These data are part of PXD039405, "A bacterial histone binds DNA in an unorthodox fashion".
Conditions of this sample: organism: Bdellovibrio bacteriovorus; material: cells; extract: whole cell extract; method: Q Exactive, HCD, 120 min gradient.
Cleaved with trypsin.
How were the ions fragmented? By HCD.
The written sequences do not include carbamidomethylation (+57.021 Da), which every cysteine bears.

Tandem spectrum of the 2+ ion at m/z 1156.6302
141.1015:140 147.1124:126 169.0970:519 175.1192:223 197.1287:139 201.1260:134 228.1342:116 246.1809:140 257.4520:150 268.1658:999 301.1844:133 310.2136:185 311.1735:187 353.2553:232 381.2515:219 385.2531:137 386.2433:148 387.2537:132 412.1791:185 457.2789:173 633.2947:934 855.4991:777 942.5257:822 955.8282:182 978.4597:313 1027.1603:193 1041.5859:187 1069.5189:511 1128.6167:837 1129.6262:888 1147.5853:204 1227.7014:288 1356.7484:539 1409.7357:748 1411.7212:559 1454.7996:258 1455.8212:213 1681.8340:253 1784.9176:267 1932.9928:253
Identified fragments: 141.1015: a2+ | 147.1124: y1+ | 169.0970: b2+ | 197.1287: internal PV | 228.1342: internal VQ | 246.1809: y2+ | 268.1658: b3+ | 310.2136: internal PVI | 353.2553: a4+ | 381.2515: b4+ | 412.1791: internal PANE | 457.2789: internal PVIF | 855.4991: y8+ | 942.5257: y9+ | 1041.5859: y10+ | 1128.6167: y11+ | 1129.6262: y11+ iso1 | 1227.7014: y12+ | 1454.7996: y14+ | 1784.9176: y17+
Peptide: APVIFDNTVQVSVSPANEVVVK
Conf.: 99%
Formula: C104H170N26O33
Matched intensity: 55%
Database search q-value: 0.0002
Residues the ladder does not order: A1-P2, D6-T8, V9-Q10, P15-V20